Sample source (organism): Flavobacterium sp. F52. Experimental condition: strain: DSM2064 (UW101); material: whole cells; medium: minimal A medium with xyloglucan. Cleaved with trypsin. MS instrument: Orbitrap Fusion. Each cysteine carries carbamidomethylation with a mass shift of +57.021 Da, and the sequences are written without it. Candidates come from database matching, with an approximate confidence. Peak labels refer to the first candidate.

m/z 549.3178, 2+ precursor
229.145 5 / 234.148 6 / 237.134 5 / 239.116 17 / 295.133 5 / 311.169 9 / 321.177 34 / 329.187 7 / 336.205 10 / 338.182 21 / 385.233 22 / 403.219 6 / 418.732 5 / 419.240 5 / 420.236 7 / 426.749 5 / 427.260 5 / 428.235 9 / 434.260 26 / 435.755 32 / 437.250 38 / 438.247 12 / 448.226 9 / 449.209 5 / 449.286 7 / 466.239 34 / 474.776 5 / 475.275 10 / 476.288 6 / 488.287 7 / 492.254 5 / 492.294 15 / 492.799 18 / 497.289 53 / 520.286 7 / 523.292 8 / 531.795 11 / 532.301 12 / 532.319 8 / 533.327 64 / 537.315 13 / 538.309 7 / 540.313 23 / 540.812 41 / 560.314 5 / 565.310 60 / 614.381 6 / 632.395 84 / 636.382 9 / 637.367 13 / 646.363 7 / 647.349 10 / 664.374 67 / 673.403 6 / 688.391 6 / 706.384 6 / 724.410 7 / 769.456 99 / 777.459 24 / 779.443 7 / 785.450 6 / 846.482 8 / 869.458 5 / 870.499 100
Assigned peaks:
m/z 234.148: y2 +SK
m/z 321.177: y3 +S
m/z 434.260: y4 +I
m/z 533.327: y5 +V
m/z 632.395: y6 +V
m/z 769.456: y7 +H
m/z 385.233: y7++
m/z 870.499: y8 +T
m/z 435.755: y8++
m/z 492.294: y9++ +L
m/z 329.187: b3 +NLT
m/z 466.239: b4 +H
m/z 565.310: b5 +V
m/z 664.374: b6 +V
m/z 777.459: b7 +I
m/z 614.381: y6-H2O
m/z 426.749: y8-H2O++
m/z 311.169: b3-H2O
m/z 448.226: b4-H2O
m/z 449.209: b4-NH3
m/z 646.363: b6-H2O
m/z 647.349: b6-NH3
m/z 846.482: b8-H2O
m/z 438.247: a4
m/z 537.315: a5
m/z 636.382: a6
m/z 540.313: p-H2O++
m/z 540.812: p-NH3++
m/z 237.134: HV internal
m/z 336.205: HVV internal
m/z 338.182: THV internal
m/z 437.250: THVV internal
m/z 449.286: HVVI internal
m/z 492.799: y9++ isotope
Best candidate: NLTHVVISSK
Reliability: very strong
Other candidates: none in contention
Chemical formula: C48H84N14O15; Monoisotopic mass: 1096.6241 Da; Precursor mass error: -2.7 ppm; Measured neutral mass: 1096.621 Da